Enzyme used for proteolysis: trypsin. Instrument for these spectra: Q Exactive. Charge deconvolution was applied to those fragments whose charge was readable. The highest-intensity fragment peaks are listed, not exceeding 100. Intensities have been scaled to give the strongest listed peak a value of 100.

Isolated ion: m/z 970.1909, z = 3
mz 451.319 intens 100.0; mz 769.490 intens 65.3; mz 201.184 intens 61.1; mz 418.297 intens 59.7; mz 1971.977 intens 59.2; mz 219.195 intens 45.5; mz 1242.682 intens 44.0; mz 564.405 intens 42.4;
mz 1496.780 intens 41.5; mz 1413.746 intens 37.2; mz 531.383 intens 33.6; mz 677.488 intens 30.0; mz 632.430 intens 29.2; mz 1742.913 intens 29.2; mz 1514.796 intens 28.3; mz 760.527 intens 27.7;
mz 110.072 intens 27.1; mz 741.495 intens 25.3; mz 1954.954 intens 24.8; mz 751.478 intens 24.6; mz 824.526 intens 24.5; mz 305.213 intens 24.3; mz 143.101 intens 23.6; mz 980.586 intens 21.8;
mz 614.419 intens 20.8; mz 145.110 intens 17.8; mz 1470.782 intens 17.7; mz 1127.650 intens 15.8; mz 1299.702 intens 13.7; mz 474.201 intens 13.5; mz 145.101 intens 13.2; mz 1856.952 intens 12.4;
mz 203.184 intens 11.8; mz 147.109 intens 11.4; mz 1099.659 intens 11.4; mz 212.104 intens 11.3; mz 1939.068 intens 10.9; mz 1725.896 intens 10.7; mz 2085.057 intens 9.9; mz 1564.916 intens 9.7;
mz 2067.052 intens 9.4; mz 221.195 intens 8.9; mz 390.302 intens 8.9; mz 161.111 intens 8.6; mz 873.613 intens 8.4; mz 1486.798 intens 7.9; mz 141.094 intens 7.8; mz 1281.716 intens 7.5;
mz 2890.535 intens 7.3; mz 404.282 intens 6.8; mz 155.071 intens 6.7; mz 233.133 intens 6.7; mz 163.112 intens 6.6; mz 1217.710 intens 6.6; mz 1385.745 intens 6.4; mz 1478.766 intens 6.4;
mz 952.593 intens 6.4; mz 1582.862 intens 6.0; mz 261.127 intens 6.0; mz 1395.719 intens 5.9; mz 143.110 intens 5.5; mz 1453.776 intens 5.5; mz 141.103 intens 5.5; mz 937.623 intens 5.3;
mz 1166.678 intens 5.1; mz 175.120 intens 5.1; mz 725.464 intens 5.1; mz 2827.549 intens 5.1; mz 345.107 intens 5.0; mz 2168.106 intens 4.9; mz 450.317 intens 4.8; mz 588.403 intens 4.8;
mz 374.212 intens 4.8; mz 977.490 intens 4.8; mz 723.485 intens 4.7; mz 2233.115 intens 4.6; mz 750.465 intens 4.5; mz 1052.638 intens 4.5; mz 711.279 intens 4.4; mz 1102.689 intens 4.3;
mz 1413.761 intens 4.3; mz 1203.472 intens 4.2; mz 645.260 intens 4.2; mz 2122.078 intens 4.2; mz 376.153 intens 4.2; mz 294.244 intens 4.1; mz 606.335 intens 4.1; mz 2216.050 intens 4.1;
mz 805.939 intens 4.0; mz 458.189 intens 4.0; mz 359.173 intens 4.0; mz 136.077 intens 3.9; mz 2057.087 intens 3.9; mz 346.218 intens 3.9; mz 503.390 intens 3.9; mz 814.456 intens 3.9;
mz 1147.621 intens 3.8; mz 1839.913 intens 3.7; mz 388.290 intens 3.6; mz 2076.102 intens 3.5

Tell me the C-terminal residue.
K, that is, lysine.

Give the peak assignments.
immonium H = 110.07; int(PN) = 212.10; int(IM[+15.9949]-CO) = 233.13; int(IM[+15.9949]) = 261.13; whole tag = 305.21; int(DND) = 345.11; int(PNF) = 359.17; int(IM[+15.9949]L) = 374.21; int(DIM[+15.9949]) = 376.15; a1+ = 390.30; b1+ = 418.30; y1+ = 451.32; int(LDND) = 458.19; int(PNFN[+0.9840]) = 474.20; a2+ = 503.39; b2+ = 531.38; y2+ = 564.41; b3-H2O+ = 614.42; b3+ = 632.43; y3+ = 677.49; a4+ = 741.50; b4-H2O+ = 751.48; y4-CH4SO+ = 760.53; b4+ = 769.49; y4+ = 824.53; y5-CH4SO+ = 873.61; a6+ = 952.59; b15-H2O++ = 977.49; b6+ = 980.59; y6+ = 1052.64; a7+ = 1099.66; b7+ = 1127.65; y7+ = 1166.68; y8-CH4SO+ = 1217.71; b8+ = 1242.68; y8+ = 1281.72; b9+ = 1299.70; a10+ = 1385.75; b10+ = 1413.75; a11+ = 1486.80; b11-H2O+ = 1496.78; b11+ = 1514.80; b13+ = 1742.91; b14-NH3+ = 1839.91; b14+ = 1856.95; b15-NH3+ = 1954.95; b15+ = 1971.98; b16-H2O+ = 2067.05; y16-CH4SO+ = 2076.10; b16+ = 2085.06; y16-H2O+ = 2122.08; b17-CH4SO+ = 2168.11

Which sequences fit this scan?
[+304.2054]-IITHPNFN[+0.9840]GNTLDNDIM[+15.9949]LIK[+304.2054], probability 99%